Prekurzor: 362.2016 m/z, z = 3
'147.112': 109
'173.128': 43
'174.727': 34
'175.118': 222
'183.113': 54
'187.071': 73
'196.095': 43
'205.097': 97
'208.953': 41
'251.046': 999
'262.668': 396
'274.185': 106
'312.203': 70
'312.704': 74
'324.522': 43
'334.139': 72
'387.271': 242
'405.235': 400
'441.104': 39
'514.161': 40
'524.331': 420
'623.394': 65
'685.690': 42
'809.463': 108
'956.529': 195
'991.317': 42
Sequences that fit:
1. GAFGEVHLVR, 0.99
Modifications: none
Elemental formula: C49H77N15O13
Calculated mass: 1083.5825 Da
Precursor mass error: +0.4 ppm
Matched intensity: 61%
Precursor neutral mass: 1083.583 Da
Order not shown by the fragments: G1-A2, G4-E5
Peak annotations: {"175.118": "y1", "187.071": "internal GE", "205.097": "internal FG", "262.668": "y4^2", "274.185": "y2", "312.203": "y5^2", "334.139": "internal FGE", "387.271": "y3", "405.235": "y7^2", "524.331": "y4", "623.394": "y5", "809.463": "y7", "956.529": "y8"}

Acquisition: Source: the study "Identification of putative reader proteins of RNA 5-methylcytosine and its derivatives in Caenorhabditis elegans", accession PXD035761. The sample was taken from Caenorhabditis elegans. Sample details: material: whole worm lysate, RNA bait pulldown; time: gravid adult; medium: NGM plates with E. coli HB101. Proteolytic enzyme: trypsin. Note that the instrument was Q Exactive. The software merged each recognised isotope cluster into one peak at charge 1.